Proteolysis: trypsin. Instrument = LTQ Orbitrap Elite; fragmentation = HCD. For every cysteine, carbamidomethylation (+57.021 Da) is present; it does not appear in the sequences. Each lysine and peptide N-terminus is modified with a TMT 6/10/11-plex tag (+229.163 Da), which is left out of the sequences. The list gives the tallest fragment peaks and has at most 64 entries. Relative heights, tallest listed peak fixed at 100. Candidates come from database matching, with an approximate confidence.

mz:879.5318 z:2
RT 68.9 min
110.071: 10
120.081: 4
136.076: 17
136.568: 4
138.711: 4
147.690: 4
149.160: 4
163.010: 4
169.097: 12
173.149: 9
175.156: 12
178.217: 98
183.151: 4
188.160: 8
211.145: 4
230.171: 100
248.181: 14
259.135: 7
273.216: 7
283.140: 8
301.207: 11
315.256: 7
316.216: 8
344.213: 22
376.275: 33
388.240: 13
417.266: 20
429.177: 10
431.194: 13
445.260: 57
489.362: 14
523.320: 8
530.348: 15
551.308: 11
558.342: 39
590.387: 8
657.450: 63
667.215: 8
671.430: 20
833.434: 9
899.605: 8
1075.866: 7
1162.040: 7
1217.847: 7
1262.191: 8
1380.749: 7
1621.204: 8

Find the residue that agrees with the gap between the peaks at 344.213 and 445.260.
The gap equals 101.047 and corresponds to threonine (T), which has a residue mass of 101.048.

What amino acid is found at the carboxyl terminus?
The residue is lysine (K).

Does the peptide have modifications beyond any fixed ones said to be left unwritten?
No, none.

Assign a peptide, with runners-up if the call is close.
* NTILPAFDPALK: 0.99

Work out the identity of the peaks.
120.081 -> F immonium | 230.171 -> whole tag | 316.216 -> a1 | 344.213 -> b1 | 376.275 -> y1 | 417.266 -> a2 | 431.194 -> internal-PAFD | 445.260 -> b2 | 489.362 -> y2 | 530.348 -> a3 | 558.342 -> b3 | 657.450 -> y4 | 671.430 -> b4